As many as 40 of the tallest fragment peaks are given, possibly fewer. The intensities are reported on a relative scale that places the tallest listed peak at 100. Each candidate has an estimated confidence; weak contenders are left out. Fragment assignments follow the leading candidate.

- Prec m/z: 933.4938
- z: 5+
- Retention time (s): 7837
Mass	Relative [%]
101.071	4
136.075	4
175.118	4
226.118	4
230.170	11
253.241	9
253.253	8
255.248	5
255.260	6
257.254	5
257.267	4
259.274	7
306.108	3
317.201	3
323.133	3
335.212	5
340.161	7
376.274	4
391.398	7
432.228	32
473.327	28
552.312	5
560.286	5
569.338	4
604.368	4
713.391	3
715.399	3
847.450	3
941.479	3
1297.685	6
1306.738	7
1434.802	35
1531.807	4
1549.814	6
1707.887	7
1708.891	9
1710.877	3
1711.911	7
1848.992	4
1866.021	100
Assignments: y1 +K[TMT6plex] = 376.274, y2 +P = 473.327, y3 +M = 604.368, y5 +DQ = 847.450, b3 +NPQ = 340.161, y4-17 = 715.399, b3-17 = 323.133, imm Q = 101.071, imm Y = 136.075, intact tag = 230.170
Peptide: NPQVYTNGLQADVHDK[TMT6plex]PDQLEK[TMT6plex]PLTMQPSLDQMPK[TMT6plex] [weak]
Neutral mass: 4662.433 Da

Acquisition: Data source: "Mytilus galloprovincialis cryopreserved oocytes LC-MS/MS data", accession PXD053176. Sample from Mytilus galloprovincialis. Recorded for this sample: material: oocytes; multiplexed conditions: seawater control, DMSO 1.5 M, ethylene glycol 1.5 M, each cryoprotectant with flash freezing or monitored slow freezing; fraction: 5. Protease for the digest: trypsin. Instrument of acquisition: LTQ Orbitrap Elite.